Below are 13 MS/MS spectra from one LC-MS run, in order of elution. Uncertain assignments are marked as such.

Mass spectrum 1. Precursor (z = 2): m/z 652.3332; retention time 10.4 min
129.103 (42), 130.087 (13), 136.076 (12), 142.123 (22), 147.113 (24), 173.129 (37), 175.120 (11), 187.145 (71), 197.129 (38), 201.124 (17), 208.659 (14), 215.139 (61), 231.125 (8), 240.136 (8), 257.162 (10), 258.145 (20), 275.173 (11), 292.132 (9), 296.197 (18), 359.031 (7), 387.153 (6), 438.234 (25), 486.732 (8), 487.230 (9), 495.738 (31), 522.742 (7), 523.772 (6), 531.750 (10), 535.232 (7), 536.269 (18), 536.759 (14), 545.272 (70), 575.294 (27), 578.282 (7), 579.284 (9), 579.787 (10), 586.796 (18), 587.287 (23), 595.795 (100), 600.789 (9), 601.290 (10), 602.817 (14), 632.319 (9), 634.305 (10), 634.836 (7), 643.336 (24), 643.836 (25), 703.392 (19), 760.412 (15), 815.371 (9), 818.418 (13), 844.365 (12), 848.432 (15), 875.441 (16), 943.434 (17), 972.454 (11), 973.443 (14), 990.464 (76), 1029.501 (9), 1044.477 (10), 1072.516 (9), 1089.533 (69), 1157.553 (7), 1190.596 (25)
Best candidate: ITVD[+57.0215]DKHYQK, very low, 35% or ITVDD[+57.0215]KHYQK, very low, 25% or ITVDDKH[+57.0215]YQK, very low, 10%
Precursor neutral mass: 1302.652 Da
Assignments (top candidate):
y1-H2O: 129.103
y1-NH3: 130.087
imm(Y): 136.076
y1: 147.113
int. TV-CO: 173.129
a2: 187.145
b2-H2O: 197.129
int. TV: 201.124
b2: 215.139
y2-H2O: 257.162
y2-NH3: 258.145
y2: 275.173
int. YQ: 292.132
b3-H2O: 296.197
int. VD[+57.0215]D: 387.153
y3: 438.234
y7-H2O²⁺: 486.732
y7-NH3²⁺: 487.230
y7²⁺: 495.738
y8-H2O²⁺: 536.269
y8-NH3²⁺: 536.759
y8²⁺: 545.272
y4: 575.294
b9²⁺: 579.284
b9²⁺+i: 579.787
y9-H2O²⁺: 586.796
y9-NH3²⁺: 587.287
y9²⁺: 595.795
b5: 601.290
prec-H2O²⁺: 643.336
prec-H2O²⁺+i: 643.836
y5: 703.392
y6: 818.418
b7-H2O: 848.432
y7-H2O: 972.454
y7-NH3: 973.443
y7: 990.464
b8: 1029.501
y8-NH3: 1072.516
y8: 1089.533
b9: 1157.553
y9: 1190.596

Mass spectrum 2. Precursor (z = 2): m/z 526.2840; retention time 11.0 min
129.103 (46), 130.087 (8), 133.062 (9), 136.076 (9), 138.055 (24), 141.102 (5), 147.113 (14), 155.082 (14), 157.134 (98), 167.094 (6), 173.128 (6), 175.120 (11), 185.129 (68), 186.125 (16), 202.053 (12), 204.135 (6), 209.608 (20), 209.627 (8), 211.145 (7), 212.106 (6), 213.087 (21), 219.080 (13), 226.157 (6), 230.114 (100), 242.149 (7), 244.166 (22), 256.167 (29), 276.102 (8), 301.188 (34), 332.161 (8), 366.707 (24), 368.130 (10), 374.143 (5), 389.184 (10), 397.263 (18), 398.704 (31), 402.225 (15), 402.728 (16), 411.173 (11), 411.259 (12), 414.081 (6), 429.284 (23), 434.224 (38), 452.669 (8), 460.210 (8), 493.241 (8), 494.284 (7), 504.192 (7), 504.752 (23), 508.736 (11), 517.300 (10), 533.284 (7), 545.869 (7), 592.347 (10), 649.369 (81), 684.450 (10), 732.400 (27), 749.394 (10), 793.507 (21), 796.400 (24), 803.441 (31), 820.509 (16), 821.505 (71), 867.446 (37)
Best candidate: ALAM[+15.9949]GYK[+57.0215]PK, medium, 75%
Precursor neutral mass: 1050.553 Da
Assignments:
y1-H2O: 129.103
y1-NH3: 130.087
imm(Y): 136.076
y1: 147.113
a2: 157.134
b2: 185.129
y2-H2O: 226.157
y2: 244.166
b3: 256.167
int. AM[+15.9949]G: 276.102
y6-CH4SO²⁺: 366.707
int. M[+15.9949]GY: 368.130
int. LAM[+15.9949]G: 389.184
y6²⁺: 398.704
y7-CH4SO²⁺: 402.225
y3: 429.284
y7²⁺: 434.224
prec-CH4SO²⁺: 494.284
y4: 592.347
y5: 649.369
y6: 796.400
y7-CH4SO: 803.441
y7: 867.446

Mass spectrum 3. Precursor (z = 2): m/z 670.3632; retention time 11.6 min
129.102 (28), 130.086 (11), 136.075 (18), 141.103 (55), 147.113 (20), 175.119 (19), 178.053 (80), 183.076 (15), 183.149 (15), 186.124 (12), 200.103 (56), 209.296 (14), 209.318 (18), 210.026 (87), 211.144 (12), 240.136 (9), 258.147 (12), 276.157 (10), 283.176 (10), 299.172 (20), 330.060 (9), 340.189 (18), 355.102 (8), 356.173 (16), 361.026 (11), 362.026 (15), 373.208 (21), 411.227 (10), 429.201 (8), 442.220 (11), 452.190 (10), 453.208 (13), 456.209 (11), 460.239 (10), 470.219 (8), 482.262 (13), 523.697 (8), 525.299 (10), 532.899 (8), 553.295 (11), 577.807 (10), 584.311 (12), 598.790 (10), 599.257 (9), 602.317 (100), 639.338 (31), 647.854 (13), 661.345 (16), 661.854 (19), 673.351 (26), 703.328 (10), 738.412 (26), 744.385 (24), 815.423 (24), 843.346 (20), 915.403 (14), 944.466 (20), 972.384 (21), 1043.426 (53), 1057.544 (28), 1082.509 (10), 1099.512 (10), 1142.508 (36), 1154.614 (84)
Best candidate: [+57.0215]-KPLEAAAPGTAEK, low, 60% or K[+57.0215]PLEAAAPGTAEK, very low, 30%
Precursor neutral mass: 1338.712 Da
Assignments (top candidate):
y1-H2O: 129.102
y1-NH3: 130.086
y1: 147.113
b1: 186.124
int. AAP: 240.136
y2-H2O: 258.147
y2: 276.157
b2: 283.176
int. PLE: 340.189
int. PGTAE: 456.209
int. PLEAA: 482.262
b4: 525.299
int. PLEAAA: 553.295
y12²⁺: 577.807
y6-H2O: 584.311
y6: 602.317
prec-NH3²⁺: 661.854
y7: 673.351
b7: 738.412
y8: 744.385
y9: 815.423
y10: 944.466
y11: 1057.544
y12: 1154.614

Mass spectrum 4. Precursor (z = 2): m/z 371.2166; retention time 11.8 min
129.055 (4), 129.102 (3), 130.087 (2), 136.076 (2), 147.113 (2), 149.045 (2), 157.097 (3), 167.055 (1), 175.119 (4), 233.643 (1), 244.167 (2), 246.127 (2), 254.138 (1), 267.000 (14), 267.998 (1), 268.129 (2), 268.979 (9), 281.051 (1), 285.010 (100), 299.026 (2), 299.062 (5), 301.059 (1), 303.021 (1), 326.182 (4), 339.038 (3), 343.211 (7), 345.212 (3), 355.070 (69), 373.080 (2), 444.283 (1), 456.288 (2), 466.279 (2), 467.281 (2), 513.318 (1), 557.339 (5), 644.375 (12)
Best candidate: PSTLPAR, fairly high, 90%
Error: +0.8 ppm
Precursor neutral mass: 740.419 Da
Assignments:
a2: 157.097
y1: 175.119
b3-H2O: 268.129
y3-NH3: 326.182
y3: 343.211
y4: 456.288
y5: 557.339
y6: 644.375

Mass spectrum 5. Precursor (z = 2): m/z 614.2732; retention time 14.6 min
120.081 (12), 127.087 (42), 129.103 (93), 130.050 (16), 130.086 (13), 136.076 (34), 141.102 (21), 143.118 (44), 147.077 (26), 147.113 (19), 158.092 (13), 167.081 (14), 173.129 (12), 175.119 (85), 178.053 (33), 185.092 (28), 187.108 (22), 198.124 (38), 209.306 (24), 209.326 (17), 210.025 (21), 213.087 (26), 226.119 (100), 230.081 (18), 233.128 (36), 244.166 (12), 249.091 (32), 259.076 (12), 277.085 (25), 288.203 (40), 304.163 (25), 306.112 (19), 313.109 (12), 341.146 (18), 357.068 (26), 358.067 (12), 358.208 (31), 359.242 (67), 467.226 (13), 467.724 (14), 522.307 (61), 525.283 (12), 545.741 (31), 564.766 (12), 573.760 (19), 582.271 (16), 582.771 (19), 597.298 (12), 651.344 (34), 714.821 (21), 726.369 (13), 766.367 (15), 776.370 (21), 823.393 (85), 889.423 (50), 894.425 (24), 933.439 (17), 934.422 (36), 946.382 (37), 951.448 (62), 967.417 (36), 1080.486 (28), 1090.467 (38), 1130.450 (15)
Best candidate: M[+15.9949]EQD[+57.0215]EYALR, low, 40%
Precursor neutral mass: 1226.532 Da
Assignments:
imm(Y): 136.076
y1-NH3: 158.092
y1: 175.119
b2-CH4SO: 213.087
a2: 249.091
b2-H2O: 259.076
b2: 277.085
y2: 288.203
b3-CH4SO: 341.146
y3: 359.242
y7-H2O²⁺: 467.226
y7-NH3²⁺: 467.724
y4: 522.307
prec-CH4SO²⁺: 582.271
prec-CH4SO²⁺+i: 582.771
y5: 651.344
y6: 823.393
y7-H2O: 933.439
y7-NH3: 934.422
y7: 951.448
y8: 1080.486

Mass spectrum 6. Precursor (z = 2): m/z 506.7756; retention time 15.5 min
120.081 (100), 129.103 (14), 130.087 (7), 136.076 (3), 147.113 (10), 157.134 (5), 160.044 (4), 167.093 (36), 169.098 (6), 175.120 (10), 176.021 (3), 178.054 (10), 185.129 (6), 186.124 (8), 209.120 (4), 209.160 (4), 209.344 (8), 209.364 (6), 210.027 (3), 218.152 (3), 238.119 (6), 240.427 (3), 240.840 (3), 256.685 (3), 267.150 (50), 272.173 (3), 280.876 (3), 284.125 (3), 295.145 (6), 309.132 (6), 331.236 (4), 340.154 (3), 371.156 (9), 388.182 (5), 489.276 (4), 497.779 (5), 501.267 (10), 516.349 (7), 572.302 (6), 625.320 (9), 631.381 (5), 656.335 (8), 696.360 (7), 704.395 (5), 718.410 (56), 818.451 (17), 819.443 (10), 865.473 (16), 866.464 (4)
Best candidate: FFSDK[+57.0215]IAK, medium, 65% or FFSD[+57.0215]KIAK, very low, 5%
Precursor neutral mass: 1011.537 Da
Assignments (top candidate):
imm(F): 120.081
y1-H2O: 129.103
y1-NH3: 130.087
y1: 147.113
int. IA-CO: 157.134
int. IA: 185.129
y2: 218.152
a2: 267.150
b2: 295.145
y3: 331.236
int. SDK[+57.0215]: 388.182
prec-H2O²⁺: 497.779
int. SDK[+57.0215]I: 501.267
y4: 516.349
y5: 631.381
y6: 718.410
y7: 865.473

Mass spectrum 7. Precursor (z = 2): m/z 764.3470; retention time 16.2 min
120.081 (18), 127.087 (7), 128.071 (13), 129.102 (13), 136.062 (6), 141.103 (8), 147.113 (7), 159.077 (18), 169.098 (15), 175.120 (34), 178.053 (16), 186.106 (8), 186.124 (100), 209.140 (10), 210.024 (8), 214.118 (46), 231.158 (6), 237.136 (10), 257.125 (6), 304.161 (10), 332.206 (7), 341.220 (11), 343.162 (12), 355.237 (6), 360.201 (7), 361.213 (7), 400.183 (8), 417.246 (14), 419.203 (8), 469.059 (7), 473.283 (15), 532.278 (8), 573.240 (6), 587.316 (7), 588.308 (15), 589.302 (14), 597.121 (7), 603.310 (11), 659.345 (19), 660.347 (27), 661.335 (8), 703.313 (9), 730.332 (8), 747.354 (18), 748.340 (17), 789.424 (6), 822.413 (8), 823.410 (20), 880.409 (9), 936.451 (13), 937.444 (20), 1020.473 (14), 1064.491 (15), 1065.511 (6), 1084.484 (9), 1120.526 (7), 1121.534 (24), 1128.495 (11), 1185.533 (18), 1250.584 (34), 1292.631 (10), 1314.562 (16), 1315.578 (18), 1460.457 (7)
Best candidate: no peptide assigned
Precursor neutral mass: 1526.679 Da

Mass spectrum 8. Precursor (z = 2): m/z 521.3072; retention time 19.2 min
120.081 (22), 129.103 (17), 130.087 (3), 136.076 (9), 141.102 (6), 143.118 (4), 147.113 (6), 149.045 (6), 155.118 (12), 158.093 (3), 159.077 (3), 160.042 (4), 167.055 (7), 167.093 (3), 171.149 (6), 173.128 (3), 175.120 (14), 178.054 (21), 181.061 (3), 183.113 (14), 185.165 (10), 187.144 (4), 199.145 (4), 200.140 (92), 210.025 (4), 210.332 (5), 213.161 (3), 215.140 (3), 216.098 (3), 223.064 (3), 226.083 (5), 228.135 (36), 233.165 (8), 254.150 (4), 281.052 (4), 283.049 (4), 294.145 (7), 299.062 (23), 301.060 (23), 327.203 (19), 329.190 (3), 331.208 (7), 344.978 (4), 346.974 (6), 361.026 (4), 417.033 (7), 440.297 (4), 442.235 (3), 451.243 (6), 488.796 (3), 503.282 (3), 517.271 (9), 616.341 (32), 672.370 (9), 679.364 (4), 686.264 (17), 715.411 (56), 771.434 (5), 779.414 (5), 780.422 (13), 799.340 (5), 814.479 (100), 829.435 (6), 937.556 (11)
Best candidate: NIVVVE[+57.0215]GVR, medium, 75%
Precursor neutral mass: 1040.600 Da
Assignments:
y1-NH3: 158.093
int. VV-CO: 171.149
y1: 175.120
int. IV-CO: 185.165
int. VV: 199.145
a2: 200.140
int. IV: 213.161
b2: 228.135
b3: 327.203
y3: 331.208
y4: 517.271
y5: 616.341
y6: 715.411
y7: 814.479

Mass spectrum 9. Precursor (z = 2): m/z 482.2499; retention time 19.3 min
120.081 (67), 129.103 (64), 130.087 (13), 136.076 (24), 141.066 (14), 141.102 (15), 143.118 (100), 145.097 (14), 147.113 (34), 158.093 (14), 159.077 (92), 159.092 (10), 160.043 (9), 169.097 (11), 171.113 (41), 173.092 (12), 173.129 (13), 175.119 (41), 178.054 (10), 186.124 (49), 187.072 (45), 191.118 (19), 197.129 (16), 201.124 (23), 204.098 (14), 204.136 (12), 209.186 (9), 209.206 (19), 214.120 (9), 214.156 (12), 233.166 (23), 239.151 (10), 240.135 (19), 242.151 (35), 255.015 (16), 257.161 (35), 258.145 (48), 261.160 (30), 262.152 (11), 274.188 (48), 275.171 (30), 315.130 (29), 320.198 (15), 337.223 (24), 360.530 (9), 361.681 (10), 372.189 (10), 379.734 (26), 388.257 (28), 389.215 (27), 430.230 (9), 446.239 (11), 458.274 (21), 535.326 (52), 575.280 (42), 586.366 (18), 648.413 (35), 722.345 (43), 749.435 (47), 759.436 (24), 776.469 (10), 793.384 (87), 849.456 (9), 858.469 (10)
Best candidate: GIAFE[+57.0215]DVR, medium, 70%
Precursor neutral mass: 962.485 Da
Assignments:
imm(F): 120.081
a2: 143.118
y1-NH3: 158.093
b2: 171.113
y1: 175.119
a3: 214.156
b3: 242.151
y2-NH3: 257.161
y2: 274.188
y5²⁺: 361.681
y3-NH3: 372.189
b4: 389.215
b5: 575.280
y5: 722.345
y6: 793.384

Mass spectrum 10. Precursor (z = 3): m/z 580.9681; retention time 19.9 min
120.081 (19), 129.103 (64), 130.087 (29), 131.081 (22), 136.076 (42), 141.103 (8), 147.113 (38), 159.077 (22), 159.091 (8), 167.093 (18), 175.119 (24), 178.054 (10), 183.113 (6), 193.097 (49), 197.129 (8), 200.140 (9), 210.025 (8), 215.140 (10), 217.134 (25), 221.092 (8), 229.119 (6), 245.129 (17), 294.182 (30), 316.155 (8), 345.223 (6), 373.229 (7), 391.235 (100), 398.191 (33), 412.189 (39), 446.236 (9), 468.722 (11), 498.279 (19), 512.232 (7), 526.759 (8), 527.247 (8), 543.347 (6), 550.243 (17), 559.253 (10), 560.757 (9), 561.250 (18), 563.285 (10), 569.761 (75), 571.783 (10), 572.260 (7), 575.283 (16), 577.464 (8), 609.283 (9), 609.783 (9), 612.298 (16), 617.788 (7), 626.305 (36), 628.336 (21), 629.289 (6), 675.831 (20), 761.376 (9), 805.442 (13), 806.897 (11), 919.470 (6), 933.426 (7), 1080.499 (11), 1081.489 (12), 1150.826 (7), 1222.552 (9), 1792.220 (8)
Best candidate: KAQDEGH[+57.0215]LSDIVPFK, low, 55% or KAQDE[+57.0215]GHLSDIVPFK, very low, 10% or KAQD[+57.0215]EGHLSDIVPFK, very low, 10%
Precursor neutral mass: 1739.882 Da
Assignments (top candidate):
imm(F): 120.081
y1-H2O: 129.103
y1-NH3: 130.087
y1: 147.113
b2-NH3: 183.113
int. VP: 197.129
b2: 200.140
int. PF-CO: 217.134
int. DI: 229.119
int. PF: 245.129
y2: 294.182
y3: 391.235
b7²⁺: 412.189
b10-H2O²⁺: 560.757
b10-NH3²⁺: 561.250
b10²⁺: 569.761
b11-NH3²⁺: 617.788
b11²⁺: 626.305
b6: 629.289
b12²⁺: 675.831
y7: 805.442
y14²⁺: 806.897

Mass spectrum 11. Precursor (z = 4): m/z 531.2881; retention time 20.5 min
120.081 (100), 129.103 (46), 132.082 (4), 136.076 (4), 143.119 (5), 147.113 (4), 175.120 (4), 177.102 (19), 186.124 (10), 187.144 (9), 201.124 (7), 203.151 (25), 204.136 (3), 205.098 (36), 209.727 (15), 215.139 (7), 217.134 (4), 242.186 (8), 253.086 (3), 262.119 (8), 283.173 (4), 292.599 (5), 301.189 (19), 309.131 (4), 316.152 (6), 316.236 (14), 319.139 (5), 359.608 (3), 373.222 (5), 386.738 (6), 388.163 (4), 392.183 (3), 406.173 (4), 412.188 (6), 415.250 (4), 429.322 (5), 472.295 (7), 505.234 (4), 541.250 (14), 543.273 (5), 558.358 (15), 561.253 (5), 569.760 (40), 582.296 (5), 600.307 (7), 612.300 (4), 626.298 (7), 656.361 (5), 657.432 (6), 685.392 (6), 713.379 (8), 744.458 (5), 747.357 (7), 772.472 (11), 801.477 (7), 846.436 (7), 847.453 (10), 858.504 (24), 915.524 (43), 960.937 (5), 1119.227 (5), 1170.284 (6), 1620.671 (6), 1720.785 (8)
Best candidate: KAQDEGH[+57.0215]LSDIVPFKVPGK, very low, 20% or KAQDE[+57.0215]GHLSDIVPFKVPGK, very low, 10% or KAQD[+57.0215]EGHLSDIVPFKVPGK, very low, 5%
Precursor neutral mass: 2121.123 Da
Assignments (top candidate):
imm(F): 120.081
y1-H2O: 129.103
y1: 147.113
y2-H2O: 186.124
y2: 204.136
y3: 301.189
int. LSD: 316.152
int. PFK: 373.222
y7²⁺: 386.738
b7²⁺: 412.188
int. VPFK: 472.295
b10-NH3²⁺: 561.253
b10²⁺: 569.760
b11²⁺: 626.298
y7: 772.472

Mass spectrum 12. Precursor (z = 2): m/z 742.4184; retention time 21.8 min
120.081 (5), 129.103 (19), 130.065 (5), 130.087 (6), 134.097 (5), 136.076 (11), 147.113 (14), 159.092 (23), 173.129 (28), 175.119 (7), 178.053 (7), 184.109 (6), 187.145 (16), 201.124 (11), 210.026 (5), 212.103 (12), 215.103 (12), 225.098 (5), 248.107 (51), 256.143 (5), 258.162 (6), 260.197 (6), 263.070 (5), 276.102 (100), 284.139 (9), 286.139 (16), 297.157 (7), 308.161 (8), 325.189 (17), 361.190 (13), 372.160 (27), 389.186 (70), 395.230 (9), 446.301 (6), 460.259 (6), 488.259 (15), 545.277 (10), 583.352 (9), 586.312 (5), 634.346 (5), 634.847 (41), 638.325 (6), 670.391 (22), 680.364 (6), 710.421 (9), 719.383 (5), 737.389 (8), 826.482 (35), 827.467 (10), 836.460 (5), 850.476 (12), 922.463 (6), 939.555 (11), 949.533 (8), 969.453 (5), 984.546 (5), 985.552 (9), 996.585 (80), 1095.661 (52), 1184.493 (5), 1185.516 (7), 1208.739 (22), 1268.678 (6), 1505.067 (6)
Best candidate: [+57.0215]-M[+15.9949]ALVGLGVSHSVLK, medium, 70%
Precursor neutral mass: 1482.822 Da
Assignments:
y1-H2O: 129.103
y1-NH3: 130.087
y1: 147.113
b2-CH4SO: 212.103
int. SH: 225.098
a2: 248.107
y2: 260.197
b2: 276.102
b3-CH4SO: 325.189
a3: 361.190
b3: 389.186
y4: 446.301
a4: 460.259
b4: 488.259
b5: 545.277
y5: 583.352
y6: 670.391
prec-CH4SO²⁺: 710.421
y8: 826.482
y9: 939.555
y10: 996.585
y11: 1095.661
y12: 1208.739

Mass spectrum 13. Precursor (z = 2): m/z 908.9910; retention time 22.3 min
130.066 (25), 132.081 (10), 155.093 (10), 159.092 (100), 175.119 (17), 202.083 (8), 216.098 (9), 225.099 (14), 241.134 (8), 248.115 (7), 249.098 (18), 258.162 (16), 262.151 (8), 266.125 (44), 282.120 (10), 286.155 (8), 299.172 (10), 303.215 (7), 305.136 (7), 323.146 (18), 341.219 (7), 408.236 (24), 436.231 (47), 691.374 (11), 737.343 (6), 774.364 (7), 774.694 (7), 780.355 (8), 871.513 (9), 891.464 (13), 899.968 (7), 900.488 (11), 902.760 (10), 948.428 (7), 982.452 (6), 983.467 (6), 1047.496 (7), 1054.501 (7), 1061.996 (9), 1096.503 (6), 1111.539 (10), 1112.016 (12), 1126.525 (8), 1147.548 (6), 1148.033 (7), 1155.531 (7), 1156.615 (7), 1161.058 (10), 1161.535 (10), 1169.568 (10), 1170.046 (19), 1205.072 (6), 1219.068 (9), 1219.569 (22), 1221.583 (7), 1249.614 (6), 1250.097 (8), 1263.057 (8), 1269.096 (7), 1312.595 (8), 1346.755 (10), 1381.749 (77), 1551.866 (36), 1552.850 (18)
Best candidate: HQGLPQE[+57.0215]VLNENLLR, very low, 30% or HQGLPQEVLNE[+57.0215]NLLR, very low, 5%
Precursor neutral mass: 1815.967 Da
Assignments (top candidate):
y1: 175.119
b2-H2O: 248.115
b2-NH3: 249.098
b2: 266.125
int. QGL: 299.172
b3-H2O: 305.136
b3: 323.146
int. NLL: 341.219
a4: 408.236
b4: 436.231
y11²⁺: 691.374
y11: 1381.749
y13: 1551.866

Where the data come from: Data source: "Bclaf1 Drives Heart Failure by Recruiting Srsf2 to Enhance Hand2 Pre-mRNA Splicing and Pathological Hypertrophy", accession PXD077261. This sample is of Mus musculus origin. Recorded for this sample: extract: gel band, in-gel tryptic digest. Proteins were digested with trypsin. Fragment spectra were generated by HCD and measured on Q Exactive.